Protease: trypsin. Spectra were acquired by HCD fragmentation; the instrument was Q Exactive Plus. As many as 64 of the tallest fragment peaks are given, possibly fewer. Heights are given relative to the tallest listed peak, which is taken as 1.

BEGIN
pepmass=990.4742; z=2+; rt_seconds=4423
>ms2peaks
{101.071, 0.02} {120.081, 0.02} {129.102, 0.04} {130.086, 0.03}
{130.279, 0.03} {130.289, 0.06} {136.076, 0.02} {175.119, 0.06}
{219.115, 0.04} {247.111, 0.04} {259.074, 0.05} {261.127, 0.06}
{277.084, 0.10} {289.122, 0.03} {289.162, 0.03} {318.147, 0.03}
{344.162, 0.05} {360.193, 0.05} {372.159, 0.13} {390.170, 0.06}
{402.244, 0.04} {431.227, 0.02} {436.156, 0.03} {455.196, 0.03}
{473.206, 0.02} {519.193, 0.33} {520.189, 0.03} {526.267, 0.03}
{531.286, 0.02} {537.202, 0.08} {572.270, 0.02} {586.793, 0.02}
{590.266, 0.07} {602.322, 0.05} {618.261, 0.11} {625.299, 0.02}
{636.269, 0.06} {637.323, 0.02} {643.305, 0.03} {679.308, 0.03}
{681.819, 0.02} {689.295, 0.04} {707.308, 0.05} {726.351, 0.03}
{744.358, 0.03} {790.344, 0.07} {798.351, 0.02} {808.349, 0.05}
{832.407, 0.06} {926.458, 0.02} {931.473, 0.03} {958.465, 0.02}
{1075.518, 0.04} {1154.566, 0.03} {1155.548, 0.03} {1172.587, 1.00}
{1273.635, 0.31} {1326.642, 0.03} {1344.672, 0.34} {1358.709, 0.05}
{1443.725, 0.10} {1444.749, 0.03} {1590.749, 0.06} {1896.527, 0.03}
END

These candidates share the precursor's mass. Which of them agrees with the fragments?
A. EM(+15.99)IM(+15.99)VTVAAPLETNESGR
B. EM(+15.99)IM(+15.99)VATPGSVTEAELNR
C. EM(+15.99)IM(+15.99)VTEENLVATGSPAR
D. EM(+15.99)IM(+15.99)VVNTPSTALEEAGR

Selected: B, EM(+15.99)IM(+15.99)VATPGSVTEAELNR. Series b and y, matched ions: 9 for A, 20 for B, 8 for C and 8 for D.

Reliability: very high
What each peak is:
- y_1, 175.119
- y_2, 289.162
- y_3, 402.244
- y_4, 531.286
- y_5, 602.322
- y_7, 832.407
- y_8, 931.473
- y_10, 1075.518
- y_11, 1172.587
- y_11++, 586.793
- y_12, 1273.635
- y_12++, 637.323
- y_13, 1344.672
- y_14, 1443.725
- b_2, 277.084
- b_3, 390.170
- b_4, 537.202
- b_5, 636.269
- b_6, 707.308
- b_7, 808.349
- y_11-H2O, 1154.566
- y_11-NH3, 1155.548
- y_13-H2O, 1326.642
- b_2-H2O, 259.074
- b_3-H2O, 372.159
- b_4-CH4SO, 473.206
- b_4-H2O, 519.193
- b_5-CH4SO, 572.270
- b_5-H2O, 618.261
- b_6-CH4SO, 643.305
- b_6-H2O, 689.295
- b_7-CH4SO, 744.358
- b_7-H2O, 790.344
- a_6, 679.308
- parent-CH4SO++, 958.465
- M(+15.99)V-CO internal, 219.115
- M(+15.99)V internal, 247.111
- M(+15.99)I internal, 261.127
- M(+15.99)VA internal, 318.147
- IM(+15.99)V internal, 360.193
- IM(+15.99)VA internal, 431.227